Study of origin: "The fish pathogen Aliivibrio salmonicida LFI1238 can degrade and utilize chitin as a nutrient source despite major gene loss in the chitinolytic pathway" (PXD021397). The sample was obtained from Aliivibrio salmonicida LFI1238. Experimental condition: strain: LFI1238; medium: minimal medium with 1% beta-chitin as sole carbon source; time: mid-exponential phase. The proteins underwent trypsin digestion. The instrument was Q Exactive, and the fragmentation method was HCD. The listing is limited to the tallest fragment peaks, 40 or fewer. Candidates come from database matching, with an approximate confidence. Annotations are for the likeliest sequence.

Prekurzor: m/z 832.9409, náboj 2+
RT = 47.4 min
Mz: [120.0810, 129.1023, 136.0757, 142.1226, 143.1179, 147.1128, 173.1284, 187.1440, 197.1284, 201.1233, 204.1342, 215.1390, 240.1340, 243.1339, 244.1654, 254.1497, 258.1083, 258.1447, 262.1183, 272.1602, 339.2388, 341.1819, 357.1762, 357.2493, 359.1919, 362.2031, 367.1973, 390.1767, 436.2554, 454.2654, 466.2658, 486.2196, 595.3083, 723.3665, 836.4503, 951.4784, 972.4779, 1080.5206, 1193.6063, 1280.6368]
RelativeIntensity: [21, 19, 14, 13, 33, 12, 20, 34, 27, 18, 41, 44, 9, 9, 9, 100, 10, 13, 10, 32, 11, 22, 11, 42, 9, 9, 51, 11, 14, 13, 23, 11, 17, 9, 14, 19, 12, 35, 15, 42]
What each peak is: 147.1128 (y1 +K); 204.1342 (y2 +G); 367.1973 (y3 +Y); 466.2658 (y4 +V); 595.3083 (y5 +E); 723.3665 (y6 +Q); 836.4503 (y7 +L); 951.4784 (y8 +D); 1080.5206 (y9 +E); 1193.6063 (y10 +I); 1280.6368 (y11 +S); 215.1390 (b2 +LT); 272.1602 (b3 +G); 129.1023 (y1-H2O); 197.1284 (b2-H2O); 254.1497 (b3-H2O); 454.2654 (b5-H2O); 187.1440 (a2); 244.1654 (a3); 173.1284 (IS-CO internal); 201.1233 (IS internal); 240.1340 (GIS-H2O internal); 243.1339 (IE internal); 258.1083 (QE internal); 258.1447 (GIS internal); 357.1762 (DLQ internal); 359.1919 (TGIS internal); 486.2196 (EDLQ internal); 136.0757 (Imm-Y)
Top candidate: LTGISIEDLQEVYGK
Estimated confidence: 99%
Alternative assignments: none
Modified residues: none; Chemical formula: C74H121N17O26; Theoretical neutral mass: 1663.8669 Da; Error: +0.2 ppm; Matched intensity: 77%; Bond coverage: 13 of 14; Taxon: Aliivibrio salmonicida; Observed mass: 1663.867 Da; Order taken from the database: L1-T2